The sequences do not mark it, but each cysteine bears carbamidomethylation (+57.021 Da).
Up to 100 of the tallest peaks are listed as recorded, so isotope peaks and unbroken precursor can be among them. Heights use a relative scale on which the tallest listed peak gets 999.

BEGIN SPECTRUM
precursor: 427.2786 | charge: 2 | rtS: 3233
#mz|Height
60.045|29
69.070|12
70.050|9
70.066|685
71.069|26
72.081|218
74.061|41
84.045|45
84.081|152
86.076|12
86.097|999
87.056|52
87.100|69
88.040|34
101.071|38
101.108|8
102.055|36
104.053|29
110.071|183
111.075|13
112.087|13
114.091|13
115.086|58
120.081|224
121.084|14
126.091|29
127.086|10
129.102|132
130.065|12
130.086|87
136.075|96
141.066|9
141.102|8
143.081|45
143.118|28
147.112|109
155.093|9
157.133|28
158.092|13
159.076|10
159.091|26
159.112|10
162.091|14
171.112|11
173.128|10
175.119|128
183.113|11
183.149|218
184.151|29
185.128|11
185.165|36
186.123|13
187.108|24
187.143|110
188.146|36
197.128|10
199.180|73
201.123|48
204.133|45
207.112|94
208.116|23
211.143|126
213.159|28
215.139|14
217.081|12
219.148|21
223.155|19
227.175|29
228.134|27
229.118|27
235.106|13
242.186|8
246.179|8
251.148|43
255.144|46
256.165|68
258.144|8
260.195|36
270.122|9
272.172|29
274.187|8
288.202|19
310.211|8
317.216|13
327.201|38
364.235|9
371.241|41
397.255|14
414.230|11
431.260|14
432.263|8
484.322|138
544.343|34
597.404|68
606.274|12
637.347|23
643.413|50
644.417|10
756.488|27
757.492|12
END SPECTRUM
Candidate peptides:
1. PLVLNLGK, high
PTMs: none
Monoisotopic mass: 852.5433 Da
Precursor mass error: -0.8 ppm
Matched intensity: 58%
Cleavages seen: 7 of 7
Annotation:
70.07 → Imm-P
71.07 → Imm-P+i
72.08 → Imm-V
84.08 → Imm-K-17
86.10 → Imm-L/I
87.06 → Imm-N
87.10 → Imm-L/I+i
101.11 → Imm-K
129.10 → y1-18
130.09 → y1-17
143.12 → internal LG-28
147.11 → y1
171.11 → internal LG
183.15 → a2
184.15 → a2+i
185.17 → internal LV-28
186.12 → y2-18
187.11 → y2-17
204.13 → y2
211.14 → b2
213.16 → internal LV
228.13 → internal LN
310.21 → b3
317.22 → y3
327.20 → internal VLN
414.23 → y4-17
431.26 → y4
432.26 → y4+i
544.34 → y5
643.41 → y6
644.42 → y6+i
756.49 → y7
757.49 → y7+i

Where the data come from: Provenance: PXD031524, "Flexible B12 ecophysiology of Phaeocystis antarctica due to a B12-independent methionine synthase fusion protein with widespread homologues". Species of origin: Phaeocystis antarctica. The peptides result from digestion with trypsin. Acquisition instrument: Q Exactive.